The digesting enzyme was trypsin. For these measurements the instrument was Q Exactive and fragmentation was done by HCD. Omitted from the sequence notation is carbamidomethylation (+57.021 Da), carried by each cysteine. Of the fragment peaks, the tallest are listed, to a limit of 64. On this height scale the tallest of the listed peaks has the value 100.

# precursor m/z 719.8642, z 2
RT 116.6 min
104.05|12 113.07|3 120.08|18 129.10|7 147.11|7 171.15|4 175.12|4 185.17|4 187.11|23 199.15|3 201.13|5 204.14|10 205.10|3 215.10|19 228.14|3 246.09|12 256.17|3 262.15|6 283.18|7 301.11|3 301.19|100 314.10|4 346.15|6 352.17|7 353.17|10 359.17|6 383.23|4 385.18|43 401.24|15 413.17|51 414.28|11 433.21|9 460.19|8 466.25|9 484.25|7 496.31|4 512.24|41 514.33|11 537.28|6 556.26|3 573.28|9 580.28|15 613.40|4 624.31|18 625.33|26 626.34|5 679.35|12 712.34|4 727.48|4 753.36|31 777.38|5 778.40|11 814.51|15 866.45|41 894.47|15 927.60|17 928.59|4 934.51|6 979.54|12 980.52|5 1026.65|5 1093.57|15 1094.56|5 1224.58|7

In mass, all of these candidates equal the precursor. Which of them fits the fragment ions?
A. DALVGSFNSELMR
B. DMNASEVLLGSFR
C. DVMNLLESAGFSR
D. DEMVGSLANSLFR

The peptide is DVMNLLESAGFSR (C). The b and y ions that match come to 1 for A, 2 for B, 14 for C and 1 for D.

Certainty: 0.99
Assignments:
175.12 → y1
262.15 → y2
466.25 → y4
537.28 → y5
624.31 → y6
753.36 → y7
866.45 → y8
979.54 → y9
1093.57 → y10
1224.58 → y11
215.10 → b2
346.15 → b3
460.19 → b4
573.28 → b5
556.26 → b5-NH3
187.11 → a2
104.05 → M immonium
120.08 → F immonium